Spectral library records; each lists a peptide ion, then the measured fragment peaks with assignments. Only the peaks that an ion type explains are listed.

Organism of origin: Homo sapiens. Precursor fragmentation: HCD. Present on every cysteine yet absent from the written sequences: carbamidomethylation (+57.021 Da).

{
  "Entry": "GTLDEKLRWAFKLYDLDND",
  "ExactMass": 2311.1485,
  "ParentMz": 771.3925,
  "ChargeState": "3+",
  "ms2": [[131.082,2,"a2"],[134.045,3,"y1"],[136.076,2,"immonium Y"],[159.077,3,"b2"],[201.124,2,"int LD-CO"],[229.118,3,"int LD"],[230.077,3,"y2-H2O"],[231.061,6,"y2-NH3"],[248.088,16,"y2"],[254.150,4,"b3-H2O"],[346.089,3,"y3-NH3"],[363.115,5,"y3"],[387.186,2,"b4"],[457.260,3,"b8(2+)"],[476.199,3,"y4"],[516.231,2,"b5"],[585.818,4,"b10(2+)"],[591.229,2,"y5"],[659.352,3,"b11(2+)"],[718.706,5,"y17(3+)"],[723.400,2,"b12(2+)"],[765.393,20,"precursor-H2O(3+)"],[765.719,100,"precursor-NH3(3+)"],[779.944,5,"b13(2+)"],[834.922,2,"y13(2+)"],[861.474,7,"b14(2+)"],[898.975,2,"y14(2+)"],[910.483,2,"b15-NH3(2+)"],[918.987,8,"b15(2+)"],[954.982,3,"y15-NH3(2+)"],[963.495,3,"y15(2+)"],[975.530,12,"b16(2+)"],[1012.498,4,"y16-NH3(2+)"],[1021.008,7,"y16(2+)"],[1024.043,2,"b17-H2O(2+)"],[1024.530,3,"b17-NH3(2+)"],[1033.046,26,"b17(2+)"],[1069.039,2,"y17-NH3(2+)"],[1077.547,5,"y17(2+)"],[1090.066,4,"b18(2+)"],[1142.529,2,"y9"]]
}
ID confidence: 99%

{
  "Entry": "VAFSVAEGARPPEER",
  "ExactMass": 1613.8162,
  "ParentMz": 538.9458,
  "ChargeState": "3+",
  "ms2": [[120.081,29,"immonium F"],[143.117,26,"a2"],[158.092,12,"y1-NH3"],[171.112,16,"b2"],[175.119,5,"y1"],[304.161,22,"y2"],[456.235,12,"y8(2+)"],[520.763,9,"y9(2+)"],[556.274,32,"y10(2+)"],[605.810,24,"y11(2+)"],[627.305,4,"y5"],[649.325,53,"y12(2+)"],[722.860,100,"y13(2+)"],[758.379,32,"y14(2+)"]]
}
ID confidence: 99%

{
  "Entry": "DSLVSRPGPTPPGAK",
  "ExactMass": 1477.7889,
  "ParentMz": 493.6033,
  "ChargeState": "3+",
  "ms2": [[129.103,49,"y1-H2O"],[130.087,15,"y1-NH3"],[147.113,24,"y1"],[175.072,28,"a2"],[185.056,7,"b2-H2O"],[201.124,10,"y2-NH3"],[203.067,15,"b2"],[298.141,20,"b3-H2O"],[316.152,6,"b3"],[343.210,8,"int VSR"],[372.225,9,"y4"],[469.278,28,"y5"],[532.797,67,"y11(2+)"],[573.326,6,"y12-H2O(2+)"],[582.332,100,"y12(2+)"],[638.874,34,"y13(2+)"],[821.454,12,"y9"]]
}
ID confidence: 99%